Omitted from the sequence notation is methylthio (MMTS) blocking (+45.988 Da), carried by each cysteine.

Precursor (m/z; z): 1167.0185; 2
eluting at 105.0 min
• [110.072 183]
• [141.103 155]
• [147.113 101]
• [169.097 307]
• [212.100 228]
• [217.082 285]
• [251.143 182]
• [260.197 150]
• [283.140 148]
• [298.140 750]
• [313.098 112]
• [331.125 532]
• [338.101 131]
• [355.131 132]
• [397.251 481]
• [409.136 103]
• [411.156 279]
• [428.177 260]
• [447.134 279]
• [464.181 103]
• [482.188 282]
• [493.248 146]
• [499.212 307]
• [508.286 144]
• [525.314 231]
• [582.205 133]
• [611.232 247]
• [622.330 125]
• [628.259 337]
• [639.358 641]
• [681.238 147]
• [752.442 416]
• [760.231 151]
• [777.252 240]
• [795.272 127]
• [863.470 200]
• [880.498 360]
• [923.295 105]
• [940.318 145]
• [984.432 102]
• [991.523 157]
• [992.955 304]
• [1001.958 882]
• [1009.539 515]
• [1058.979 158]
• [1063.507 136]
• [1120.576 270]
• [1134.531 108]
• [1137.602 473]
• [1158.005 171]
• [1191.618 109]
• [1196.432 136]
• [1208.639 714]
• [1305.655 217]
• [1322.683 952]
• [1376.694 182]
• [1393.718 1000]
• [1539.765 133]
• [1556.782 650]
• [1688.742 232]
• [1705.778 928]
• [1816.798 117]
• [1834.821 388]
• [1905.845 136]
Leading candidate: TDNPAECYANAQEQLNQHIK
Match confidence: near certain
Mods: only the fixed ones
Molecular formula: C96H149N29O35S2
Monoisotopic mass: 2332.0212 Da
Matched intensity: 87%
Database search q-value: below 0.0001
Protein match: Albumin (ALB, P19121)
Species: Gallus gallus
Matched peaks: {"Imm-H": 110.072, "internal-PA-CO": 141.103, "y1": 147.113, "internal-PA": 169.097, "b2": 217.082, "y2": 260.197, "internal-NPA": 283.140, "internal-PAE": 298.140, "b3": 331.125, "b4": 428.177, "internal-PAEC": 447.134, "b5-NH3": 482.188, "internal-LNQH": 493.248, "b5": 499.212, "y4-NH3": 508.286, "y4": 525.314, "b6-NH3": 611.232, "y5-NH3": 622.330, "b6": 628.259, "y5": 639.358, "internal-PAECYA": 681.238, "y6": 752.442, "b7-NH3": 760.231, "b7": 777.252, "y7-NH3": 863.470, "y7": 880.498, "b8-NH3": 923.295, "b8": 940.318, "y8-H2O": 991.523, "y17-H2O++": 992.955, "y17++": 1001.958, "y8": 1009.539, "y18++": 1058.979, "y9-NH3": 1120.576, "y9": 1137.602, "precursor-H2O++": 1158.005, "y10-NH3": 1191.618, "b11": 1196.432, "y10": 1208.639, "y11-NH3": 1305.655, "y11": 1322.683, "y12-NH3": 1376.694, "y12": 1393.718, "y13-NH3": 1539.765, "y13": 1556.782, "y14-NH3": 1688.742, "y14": 1705.778, "y15-H2O": 1816.798, "y15": 1834.821, "y16": 1905.845}

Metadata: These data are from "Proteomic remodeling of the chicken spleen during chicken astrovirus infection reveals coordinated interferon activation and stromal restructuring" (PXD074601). Species: Gallus gallus. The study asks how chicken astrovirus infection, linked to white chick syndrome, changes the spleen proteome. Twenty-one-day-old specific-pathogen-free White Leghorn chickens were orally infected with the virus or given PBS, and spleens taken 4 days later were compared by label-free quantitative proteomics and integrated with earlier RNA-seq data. Digestion enzyme: trypsin. MS/MS acquired on Q Exactive.